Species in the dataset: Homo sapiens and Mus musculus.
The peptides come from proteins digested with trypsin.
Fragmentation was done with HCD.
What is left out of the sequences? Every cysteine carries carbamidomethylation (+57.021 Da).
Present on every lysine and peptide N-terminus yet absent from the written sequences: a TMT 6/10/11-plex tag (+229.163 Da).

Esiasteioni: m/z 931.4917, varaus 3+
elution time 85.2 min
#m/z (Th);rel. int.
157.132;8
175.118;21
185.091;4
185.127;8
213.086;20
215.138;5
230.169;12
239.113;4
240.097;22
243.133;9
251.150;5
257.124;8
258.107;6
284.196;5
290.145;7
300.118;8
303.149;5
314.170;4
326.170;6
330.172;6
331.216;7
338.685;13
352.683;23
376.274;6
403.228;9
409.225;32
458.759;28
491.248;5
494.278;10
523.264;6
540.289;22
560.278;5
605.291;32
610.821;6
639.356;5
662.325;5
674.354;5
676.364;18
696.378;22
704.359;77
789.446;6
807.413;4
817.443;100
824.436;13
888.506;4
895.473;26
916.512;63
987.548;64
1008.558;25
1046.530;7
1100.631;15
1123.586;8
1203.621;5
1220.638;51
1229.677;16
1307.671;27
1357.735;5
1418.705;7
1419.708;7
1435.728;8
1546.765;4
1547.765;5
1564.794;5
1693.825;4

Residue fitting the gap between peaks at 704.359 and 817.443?
Gap of 113.084 observed, consistent with residue mass 113.084 for leucine or isoleucine (L/I).

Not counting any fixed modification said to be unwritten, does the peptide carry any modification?
No reportable modification.

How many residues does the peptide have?
Length: 23 residues.

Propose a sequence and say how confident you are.
TCNVLVALEQQSPDIAQGVHLDR [confident]

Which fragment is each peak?
175.118 → y1
290.145 → y2
403.228 → y3
540.289 → y4
639.356 → y5
696.378 → y6
824.436 → y7
895.473 → y8
1008.558 → y9
1123.586 → y10
1220.638 → y11
610.821 → y11^2
1307.671 → y12
1435.728 → y13
331.216 → b1
491.248 → b2
605.291 → b3
704.359 → b4
817.443 → b5
916.512 → b6
987.548 → b7
1100.631 → b8
1229.677 → b9
1357.735 → b10
523.264 → y4-NH3
807.413 → y7-NH3
1203.621 → y11-NH3
1418.705 → y13-NH3
1546.765 → y14-NH3
676.364 → a4
789.446 → a5
157.132 → AL-CO internal
185.091 → SP internal
185.127 → AL internal
213.086 → PD internal
215.138 → LE-CO internal
240.097 → EQ-H2O internal
243.133 → LE internal
251.150 → HL internal
257.124 → QQ internal
258.107 → EQ internal
284.196 → LVA internal
300.118 → SPD internal
314.170 → ALE internal
326.170 → PDI internal
230.169 → cleaved tag
1419.708 → y13-NH3+i
1547.765 → y14-NH3+i

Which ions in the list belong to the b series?
b1, b2, b3, b4, b5, b6, b7, b8, b9 and b10.

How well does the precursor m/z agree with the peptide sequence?
The deviation from the calculated m/z of 931.4903 is +1.5 ppm.

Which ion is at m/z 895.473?
The ion at m/z 895.473 is y8, corresponding to the last 8 residues (AQGVHLDR), charge 1+.